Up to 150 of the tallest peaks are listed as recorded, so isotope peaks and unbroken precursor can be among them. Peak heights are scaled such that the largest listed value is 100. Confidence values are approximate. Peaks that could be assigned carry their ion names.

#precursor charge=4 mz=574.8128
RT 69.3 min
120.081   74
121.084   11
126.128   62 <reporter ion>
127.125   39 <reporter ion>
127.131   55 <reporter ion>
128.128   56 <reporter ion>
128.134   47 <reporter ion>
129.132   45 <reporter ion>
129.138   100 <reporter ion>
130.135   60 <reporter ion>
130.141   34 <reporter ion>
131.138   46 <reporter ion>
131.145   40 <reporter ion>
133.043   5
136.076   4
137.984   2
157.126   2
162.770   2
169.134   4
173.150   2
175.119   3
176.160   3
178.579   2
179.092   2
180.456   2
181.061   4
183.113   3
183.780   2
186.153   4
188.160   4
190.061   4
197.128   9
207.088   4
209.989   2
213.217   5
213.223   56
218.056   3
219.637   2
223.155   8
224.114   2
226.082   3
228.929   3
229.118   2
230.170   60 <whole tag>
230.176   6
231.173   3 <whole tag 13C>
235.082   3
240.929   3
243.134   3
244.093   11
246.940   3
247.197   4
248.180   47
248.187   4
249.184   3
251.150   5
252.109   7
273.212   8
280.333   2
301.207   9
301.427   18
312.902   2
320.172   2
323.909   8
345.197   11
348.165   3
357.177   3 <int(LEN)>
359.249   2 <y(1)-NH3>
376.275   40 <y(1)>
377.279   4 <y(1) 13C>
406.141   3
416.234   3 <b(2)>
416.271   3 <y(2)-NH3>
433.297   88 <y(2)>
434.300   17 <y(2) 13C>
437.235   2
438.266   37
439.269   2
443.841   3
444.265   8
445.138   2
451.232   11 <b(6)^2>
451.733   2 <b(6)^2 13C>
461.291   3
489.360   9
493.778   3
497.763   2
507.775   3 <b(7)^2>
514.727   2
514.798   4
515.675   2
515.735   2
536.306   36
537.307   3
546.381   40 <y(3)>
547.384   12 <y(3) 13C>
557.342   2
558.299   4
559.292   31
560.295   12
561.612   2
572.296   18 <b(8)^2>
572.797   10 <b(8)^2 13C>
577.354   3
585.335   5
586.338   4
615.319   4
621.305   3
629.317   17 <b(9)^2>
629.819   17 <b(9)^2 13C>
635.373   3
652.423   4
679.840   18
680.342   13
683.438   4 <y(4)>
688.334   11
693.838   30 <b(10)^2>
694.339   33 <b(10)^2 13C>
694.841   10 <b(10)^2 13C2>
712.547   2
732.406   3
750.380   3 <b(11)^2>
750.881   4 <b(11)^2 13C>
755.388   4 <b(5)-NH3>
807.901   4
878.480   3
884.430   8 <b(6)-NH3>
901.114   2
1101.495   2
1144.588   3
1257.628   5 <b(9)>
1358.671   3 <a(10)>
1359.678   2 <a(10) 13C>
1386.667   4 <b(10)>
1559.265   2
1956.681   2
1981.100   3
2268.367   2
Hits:
1) [TMT6plex]-GERAEELENELNHLGK[TMT6plex]: 99%
Mods: a TMT 6/10/11-plex tag on the N-terminus and a TMT 6/10/11-plex tag on K16
Chemical formula: C92[13C]8H164N26[15N]2O33
Precursor error: -0.2 ppm
Bonds covered: 11 of 15
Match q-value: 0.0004
Protein: Girdin (Ccdc88a, Q5SNZ0)
Residues whose order the peaks leave open: G1-E2, R3-E6

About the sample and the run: Sample species: Mus musculus. Recorded for this sample: run type: fraction series; material: hippocampus; time: 12 months of age; extract: RIPA-insoluble fraction (8 M urea, 2% SDS); tmt mix: wild type and N40K transgenic; fraction: 28. The proteins were cleaved with trypsin. Acquisition: HCD on Q Exactive HF.